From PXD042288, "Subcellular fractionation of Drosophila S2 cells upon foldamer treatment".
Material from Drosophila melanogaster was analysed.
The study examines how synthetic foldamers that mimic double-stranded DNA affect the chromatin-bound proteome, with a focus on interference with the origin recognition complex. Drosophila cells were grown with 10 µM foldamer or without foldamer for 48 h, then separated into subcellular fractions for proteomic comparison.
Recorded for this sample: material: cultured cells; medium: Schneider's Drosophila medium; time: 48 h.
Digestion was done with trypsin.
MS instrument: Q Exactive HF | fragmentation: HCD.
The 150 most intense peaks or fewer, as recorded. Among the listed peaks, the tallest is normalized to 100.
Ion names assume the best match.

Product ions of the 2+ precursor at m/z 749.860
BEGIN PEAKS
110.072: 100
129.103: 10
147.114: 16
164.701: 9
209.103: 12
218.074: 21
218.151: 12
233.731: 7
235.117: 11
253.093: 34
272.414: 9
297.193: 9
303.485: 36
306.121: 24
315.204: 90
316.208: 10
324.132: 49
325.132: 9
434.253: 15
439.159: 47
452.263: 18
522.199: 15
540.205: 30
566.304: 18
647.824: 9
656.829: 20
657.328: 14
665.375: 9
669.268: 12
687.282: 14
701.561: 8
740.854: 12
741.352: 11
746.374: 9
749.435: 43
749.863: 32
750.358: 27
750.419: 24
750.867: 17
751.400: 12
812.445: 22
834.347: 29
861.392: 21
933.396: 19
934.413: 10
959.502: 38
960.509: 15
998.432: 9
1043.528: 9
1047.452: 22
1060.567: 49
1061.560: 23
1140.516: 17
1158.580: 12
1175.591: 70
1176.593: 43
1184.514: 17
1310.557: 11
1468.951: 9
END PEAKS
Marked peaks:
  110.07 imm(H)
  129.10 y1-H2O
  147.11 y1
  209.10 AH internal
  218.15 y2
  253.09 HD internal
  297.19 y3-H2O
  306.12 b3-H2O
  315.20 y3
  316.21 y3 M+1
  324.13 b3
  325.13 b3 M+1
  434.25 y4-H2O
  439.16 b4
  452.26 y4
  522.20 b5-H2O
  540.21 b5
  566.30 y5
  647.82 y11-H2O++
  656.83 y11++
  657.33 y11++ M+1
  665.38 y6
  669.27 b6-H2O
  687.28 b6
  740.85 precursor-H2O++
  741.35 precursor-H2O++ M+1
  749.86 precursor++
  750.36 precursor++ M+1
  750.87 precursor++ M+2
  812.45 y7
  834.35 b7
  959.50 y8
  960.51 y8 M+1
  1043.53 y9-NH3
  1047.45 b9
  1060.57 y9
  1175.59 y10
  1176.59 y10 M+1
  1184.51 b10
Top candidate: DAHDTFFVNHPAK (99%)
Elemental formula: C68H95N19O20; Share of listed intensity explained: 76%; Backbone bonds with an ion: 11 of 12; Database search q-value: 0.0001; Taxon: Drosophila melanogaster; Observed mass: 1497.705 Da